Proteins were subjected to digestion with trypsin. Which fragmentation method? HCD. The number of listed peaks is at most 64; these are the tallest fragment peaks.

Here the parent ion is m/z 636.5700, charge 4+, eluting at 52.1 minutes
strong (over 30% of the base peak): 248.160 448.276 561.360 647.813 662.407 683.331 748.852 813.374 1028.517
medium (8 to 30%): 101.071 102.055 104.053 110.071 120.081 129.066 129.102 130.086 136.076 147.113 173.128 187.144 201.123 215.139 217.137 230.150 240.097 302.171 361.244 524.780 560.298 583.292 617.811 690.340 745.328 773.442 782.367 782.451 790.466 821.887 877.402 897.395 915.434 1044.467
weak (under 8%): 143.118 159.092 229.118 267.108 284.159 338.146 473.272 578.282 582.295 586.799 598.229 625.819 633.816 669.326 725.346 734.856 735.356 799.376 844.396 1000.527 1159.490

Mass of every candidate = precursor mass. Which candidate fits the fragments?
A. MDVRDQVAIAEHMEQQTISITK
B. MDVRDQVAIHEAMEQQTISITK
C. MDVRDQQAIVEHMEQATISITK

B fits best. How many b and y ions does each candidate match? 15 for A, 17 for B and 7 for C.

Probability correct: 99%
Labelled peaks:
mz,ion
683.33,b12(2+)
647.81,b11(2+)
662.41,y6
448.28,y4
813.37,b14(2+)
248.16,y2
748.85,b13(2+)
561.36,y5
1028.52,b9
110.07,H immonium
101.07,Q immonium
583.29,b10(2+)
104.05,M immonium
147.11,y1
129.10,y1-H2O
790.47,y7
877.40,b15(2+)
915.43,b8
102.06,E immonium
773.44,y7-NH3
201.12,int IS
187.14,int TI-CO
361.24,y3
173.13,int IS-CO
130.09,y1-NH3
215.14,int TI
745.33,b6
230.15,y2-H2O
302.17,int TIS
1000.53,a9
844.40,b7
267.11,int HE
284.16,int TIS-H2O
338.15,int HEA